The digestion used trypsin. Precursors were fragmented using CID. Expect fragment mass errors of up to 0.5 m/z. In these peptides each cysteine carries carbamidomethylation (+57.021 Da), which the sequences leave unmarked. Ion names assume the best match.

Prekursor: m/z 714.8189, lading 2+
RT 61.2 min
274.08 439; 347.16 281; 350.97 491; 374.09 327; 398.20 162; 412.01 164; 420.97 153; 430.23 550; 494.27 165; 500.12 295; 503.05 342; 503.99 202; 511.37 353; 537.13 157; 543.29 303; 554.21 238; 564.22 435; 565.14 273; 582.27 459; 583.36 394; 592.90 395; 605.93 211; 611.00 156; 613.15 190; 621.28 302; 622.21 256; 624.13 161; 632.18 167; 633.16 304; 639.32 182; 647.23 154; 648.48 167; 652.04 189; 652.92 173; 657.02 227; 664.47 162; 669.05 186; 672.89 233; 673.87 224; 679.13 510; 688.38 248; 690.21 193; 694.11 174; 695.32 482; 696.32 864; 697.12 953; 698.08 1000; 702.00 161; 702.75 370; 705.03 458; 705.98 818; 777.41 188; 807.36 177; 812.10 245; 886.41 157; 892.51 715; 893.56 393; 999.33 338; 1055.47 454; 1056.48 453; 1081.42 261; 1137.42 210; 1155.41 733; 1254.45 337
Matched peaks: 274.08 y2 +VR; 430.23 y4 +GV; 543.29 y5 +L; 777.41 y7 +SM(ox); 892.51 y8 +D; 1055.47 y9 +Y; 592.90 y10^2 +E; 374.09 b3 +DEE; 537.13 b4 +Y; 652.04 b5 +D; 999.33 b8 +SM(ox)L; 1155.41 b10 +GV; 1254.45 b11 +V; 1137.42 b10-H2O; 624.13 a5; 705.98 precursor-H2O^2; 893.56 y8 iso1
Candidates, best first:
  DEEYDSM(ox)LGVVR 99%
Mods: oxidation on M7
Elemental formula: C59H93N15O24S
Monoisotopic mass: 1427.6239 Da
Error: -0.4 ppm
Intensity explained: 32%
Cleavages seen: 8 of 11
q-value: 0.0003
Precursor neutral mass: 1427.623 Da